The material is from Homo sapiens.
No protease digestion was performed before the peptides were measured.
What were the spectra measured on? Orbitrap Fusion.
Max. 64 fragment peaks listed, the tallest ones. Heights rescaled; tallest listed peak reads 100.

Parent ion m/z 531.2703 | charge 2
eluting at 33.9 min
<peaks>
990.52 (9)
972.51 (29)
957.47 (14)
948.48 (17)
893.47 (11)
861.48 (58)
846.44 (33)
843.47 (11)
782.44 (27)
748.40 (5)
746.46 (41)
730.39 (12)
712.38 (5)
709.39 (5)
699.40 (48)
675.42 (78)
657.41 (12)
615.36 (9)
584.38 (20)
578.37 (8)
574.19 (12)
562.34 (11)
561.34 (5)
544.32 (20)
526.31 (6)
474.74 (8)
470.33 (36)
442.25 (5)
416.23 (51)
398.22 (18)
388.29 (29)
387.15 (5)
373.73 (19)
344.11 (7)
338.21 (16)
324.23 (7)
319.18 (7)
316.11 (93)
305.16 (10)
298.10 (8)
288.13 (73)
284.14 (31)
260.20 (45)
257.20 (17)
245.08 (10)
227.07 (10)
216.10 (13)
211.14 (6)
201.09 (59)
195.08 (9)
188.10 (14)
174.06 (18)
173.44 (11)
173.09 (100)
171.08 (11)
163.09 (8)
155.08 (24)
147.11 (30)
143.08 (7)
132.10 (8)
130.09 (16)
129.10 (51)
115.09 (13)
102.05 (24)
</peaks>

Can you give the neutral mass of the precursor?
Applying (m/z − 1.00728) × 2 yields 1060.526 Da.

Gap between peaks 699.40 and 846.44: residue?
With a residue mass of 147.04, methionine (M) with oxidation matches the gap of 147.04.

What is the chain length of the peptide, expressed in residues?
Its length is 9 residues.

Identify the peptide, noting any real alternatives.
NTM(ox)DNPLLK
Confidence in the match: 99%
Next best: nothing close

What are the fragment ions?
y1-H2O = 129.10; y1-NH3 = 130.09; y1 = 147.11; a2 = 188.10; b2 = 216.10; y2 = 260.20; y4 = 470.33; b5-H2O = 574.19; y5 = 584.38; y6 = 699.40; y7-CH4SO = 782.44; y7 = 846.44

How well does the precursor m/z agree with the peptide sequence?
Expected m/z 531.2684; deviation +3.5 ppm.

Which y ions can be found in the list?
y1, y2, y4, y5, y6 and y7.